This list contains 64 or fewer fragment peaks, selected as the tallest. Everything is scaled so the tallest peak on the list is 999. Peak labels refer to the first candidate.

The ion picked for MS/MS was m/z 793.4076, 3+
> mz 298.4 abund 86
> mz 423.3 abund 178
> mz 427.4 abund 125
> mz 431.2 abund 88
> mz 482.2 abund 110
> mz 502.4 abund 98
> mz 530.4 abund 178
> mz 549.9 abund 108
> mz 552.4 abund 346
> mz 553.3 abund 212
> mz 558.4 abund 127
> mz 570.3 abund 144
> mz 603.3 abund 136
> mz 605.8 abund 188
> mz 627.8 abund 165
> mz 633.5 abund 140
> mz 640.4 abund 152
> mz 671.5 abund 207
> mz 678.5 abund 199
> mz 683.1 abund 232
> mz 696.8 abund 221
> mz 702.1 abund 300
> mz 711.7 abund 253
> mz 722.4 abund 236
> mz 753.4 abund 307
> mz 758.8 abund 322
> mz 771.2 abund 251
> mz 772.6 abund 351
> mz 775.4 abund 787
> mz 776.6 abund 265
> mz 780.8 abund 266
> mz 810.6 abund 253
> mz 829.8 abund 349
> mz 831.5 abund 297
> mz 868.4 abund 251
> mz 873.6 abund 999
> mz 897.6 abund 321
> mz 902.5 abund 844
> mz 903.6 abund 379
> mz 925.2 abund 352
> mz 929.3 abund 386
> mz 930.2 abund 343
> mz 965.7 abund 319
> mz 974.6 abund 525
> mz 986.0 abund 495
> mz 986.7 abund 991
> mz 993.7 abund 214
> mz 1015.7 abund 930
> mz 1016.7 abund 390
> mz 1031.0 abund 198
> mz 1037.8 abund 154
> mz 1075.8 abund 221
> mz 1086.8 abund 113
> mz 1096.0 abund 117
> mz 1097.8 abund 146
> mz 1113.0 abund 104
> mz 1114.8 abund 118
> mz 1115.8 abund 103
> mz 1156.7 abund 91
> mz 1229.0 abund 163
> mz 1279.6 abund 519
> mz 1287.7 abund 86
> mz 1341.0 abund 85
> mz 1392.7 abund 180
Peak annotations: {"530.4": "y4+", "758.8": "y6+", "873.6": "y7+", "986.7": "y8+", "1156.7": "y10+", "965.7": "y17++", "1097.8": "y19++", "633.5": "b6+", "1279.6": "b12+", "640.4": "b12++", "1392.7": "b13+", "696.8": "b13++", "753.4": "b14++", "868.4": "b16++", "925.2": "b17++", "974.6": "b18++", "1031.0": "b19++", "1113.0": "b20++", "502.4": "b5-H2O+", "775.4": "b7-H2O+", "431.2": "y3+ or b4-H2O+", "776.6": "b7-H2O+ isotope"}
Peptide: ALYTALC[Carbamidomethyl]NEEGGIIDDLVIYK[Label:13C(6)15N(2)] (prob. 99%)
Modifications: carbamidomethylation on C7 and a heavy SILAC label on K21
Formula: C100[13C]6H168N22[15N]2O35S
Calculated mass: 2377.1967 Da
Intensity explained: 41%
Backbone bonds with an ion: 13 of 20
Source protein: Aminomethyltransferase (gcvT, A6QH81)
Taxon: Staphylococcus aureus
Order not shown by the fragments: A1-L2, Y3-T4, A5-L6, C7-G11

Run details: The sample comes from Staphylococcus aureus subsp. aureus str. Newman. The sample: strain: Newman; material: cells; medium: chemically defined medium without methionine; treatment: methionine addition after methionine deprivation; dose: 10 mM methionine. The protease used was trypsin. Fragment masses are of low resolution, good to about 0.5 m/z.